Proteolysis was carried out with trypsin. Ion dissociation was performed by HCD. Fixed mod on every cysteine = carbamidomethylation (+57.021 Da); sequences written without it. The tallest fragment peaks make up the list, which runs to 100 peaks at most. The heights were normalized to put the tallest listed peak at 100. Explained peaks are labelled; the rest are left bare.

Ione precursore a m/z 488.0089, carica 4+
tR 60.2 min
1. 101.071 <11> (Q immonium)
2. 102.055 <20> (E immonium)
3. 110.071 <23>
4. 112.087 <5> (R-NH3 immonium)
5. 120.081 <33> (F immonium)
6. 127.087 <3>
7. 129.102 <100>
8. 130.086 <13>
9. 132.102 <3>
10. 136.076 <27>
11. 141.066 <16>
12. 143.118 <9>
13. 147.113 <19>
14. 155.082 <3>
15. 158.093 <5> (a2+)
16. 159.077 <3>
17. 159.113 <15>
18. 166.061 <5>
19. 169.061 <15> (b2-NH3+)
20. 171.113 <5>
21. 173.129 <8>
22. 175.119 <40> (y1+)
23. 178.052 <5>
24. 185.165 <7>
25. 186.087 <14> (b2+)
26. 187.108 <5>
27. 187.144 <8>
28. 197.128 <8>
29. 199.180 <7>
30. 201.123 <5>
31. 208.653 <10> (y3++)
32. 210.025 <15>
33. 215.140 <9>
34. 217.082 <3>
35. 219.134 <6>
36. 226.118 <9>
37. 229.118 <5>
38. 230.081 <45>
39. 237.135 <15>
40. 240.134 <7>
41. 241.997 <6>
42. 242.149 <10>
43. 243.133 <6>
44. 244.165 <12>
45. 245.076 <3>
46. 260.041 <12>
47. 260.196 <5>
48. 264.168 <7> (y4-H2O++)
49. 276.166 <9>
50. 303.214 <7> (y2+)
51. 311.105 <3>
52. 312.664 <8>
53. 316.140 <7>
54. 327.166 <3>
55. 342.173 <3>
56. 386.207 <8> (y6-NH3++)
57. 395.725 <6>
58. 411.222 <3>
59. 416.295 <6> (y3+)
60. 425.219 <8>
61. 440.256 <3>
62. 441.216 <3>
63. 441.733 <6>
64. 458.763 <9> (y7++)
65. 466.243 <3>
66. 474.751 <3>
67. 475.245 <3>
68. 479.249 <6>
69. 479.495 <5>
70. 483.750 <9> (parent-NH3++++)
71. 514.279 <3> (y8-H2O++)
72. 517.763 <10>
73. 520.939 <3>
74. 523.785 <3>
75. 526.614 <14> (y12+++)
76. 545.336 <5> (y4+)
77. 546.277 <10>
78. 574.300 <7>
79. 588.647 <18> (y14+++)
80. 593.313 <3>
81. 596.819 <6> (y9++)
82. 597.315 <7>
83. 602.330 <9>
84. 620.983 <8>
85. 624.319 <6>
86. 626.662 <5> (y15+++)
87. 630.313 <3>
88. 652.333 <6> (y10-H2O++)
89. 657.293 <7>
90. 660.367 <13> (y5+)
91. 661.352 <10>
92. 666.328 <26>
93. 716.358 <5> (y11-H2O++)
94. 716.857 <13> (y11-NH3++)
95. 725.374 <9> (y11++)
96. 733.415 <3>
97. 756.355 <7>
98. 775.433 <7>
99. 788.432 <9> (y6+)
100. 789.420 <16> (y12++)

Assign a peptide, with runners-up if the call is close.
{"ANSVKQEFEKQDELKR": "firm, 99%"}

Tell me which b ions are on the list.
b2.

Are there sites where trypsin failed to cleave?
No cut occurred after K5, K10 and K15, so the count is 3.

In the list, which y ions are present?
y1, y2, y3, y4, y5, y6, y7, y9, y11, y12, y14 and y15.